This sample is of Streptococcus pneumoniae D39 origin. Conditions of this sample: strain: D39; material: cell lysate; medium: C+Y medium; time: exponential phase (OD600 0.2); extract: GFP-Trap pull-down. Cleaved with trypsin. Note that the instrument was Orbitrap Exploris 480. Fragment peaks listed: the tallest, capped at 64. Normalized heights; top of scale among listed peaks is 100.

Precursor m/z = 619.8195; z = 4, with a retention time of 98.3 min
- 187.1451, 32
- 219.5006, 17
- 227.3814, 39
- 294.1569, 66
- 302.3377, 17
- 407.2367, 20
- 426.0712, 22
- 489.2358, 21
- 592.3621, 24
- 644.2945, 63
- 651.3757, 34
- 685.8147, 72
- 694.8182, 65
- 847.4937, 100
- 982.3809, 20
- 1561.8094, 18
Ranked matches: {"VGHIGMYRDEETLQPVEYLVK": 0.90}
Modifications: none
Elemental formula: C111H174N28O34S
Calculated mass: 2475.2468 Da
Share of listed intensity explained: 70%
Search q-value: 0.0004
Protein: Uracil phosphoribosyltransferase (upp, Q97RQ3)
Protein positions: 97-117
Precursor neutral mass: 2475.249 Da
Identified fragments: 294.1569 (b3), 407.2367 (b4), 489.2358 (int. PVEY), 644.2945 (b11^2), 651.3757 (y5), 685.8147 (b12-H2O^2), 694.8182 (b12^2), 847.4937 (y7)